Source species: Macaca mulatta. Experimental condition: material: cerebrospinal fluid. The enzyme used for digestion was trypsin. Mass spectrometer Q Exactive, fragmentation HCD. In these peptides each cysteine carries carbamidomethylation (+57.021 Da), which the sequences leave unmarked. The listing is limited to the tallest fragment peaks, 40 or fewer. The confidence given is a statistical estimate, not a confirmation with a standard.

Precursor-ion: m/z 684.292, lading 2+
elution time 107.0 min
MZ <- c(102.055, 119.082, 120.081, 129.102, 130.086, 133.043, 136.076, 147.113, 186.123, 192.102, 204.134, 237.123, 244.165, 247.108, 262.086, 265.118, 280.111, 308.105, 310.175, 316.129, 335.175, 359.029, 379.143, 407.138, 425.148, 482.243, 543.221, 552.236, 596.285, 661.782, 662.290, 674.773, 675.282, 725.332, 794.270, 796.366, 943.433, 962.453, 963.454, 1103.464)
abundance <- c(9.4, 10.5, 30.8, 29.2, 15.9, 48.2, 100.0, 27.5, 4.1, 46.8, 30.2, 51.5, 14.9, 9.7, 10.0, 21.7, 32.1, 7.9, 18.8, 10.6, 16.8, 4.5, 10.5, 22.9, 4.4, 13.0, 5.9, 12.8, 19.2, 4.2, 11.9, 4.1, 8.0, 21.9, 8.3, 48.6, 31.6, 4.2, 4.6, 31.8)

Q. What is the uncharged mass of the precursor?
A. Multiplying (m/z − 1.00728) by 2 gives a neutral mass of 1366.569 Da.

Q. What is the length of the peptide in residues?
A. Length: 11 residues.

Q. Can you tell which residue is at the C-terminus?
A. The residue is lysine (K).

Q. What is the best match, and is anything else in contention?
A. YTCFAENFMGK - firm, 99%

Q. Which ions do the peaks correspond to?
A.
- imm. E, 102.055
- imm. F, 120.081
- y1-H2O, 129.102
- y1-NH3, 130.086
- imm. C(cam), 133.043
- imm. Y, 136.076
- y1, 147.113
- y2-H2O, 186.123
- y2, 204.134
- a2, 237.123
- b2-H2O, 247.108
- internal TC, 262.086
- b2, 265.118
- internal CF-CO, 280.111
- internal CF, 308.105
- y3, 335.175
- internal CFA, 379.143
- b3-H2O, 407.138
- b3, 425.148
- y4, 482.243
- y9^2+, 552.236
- y5, 596.285
- precursor-H2O^2+, 675.282
- y6, 725.332
- y7, 796.366
- y8, 943.433
- y9, 1103.464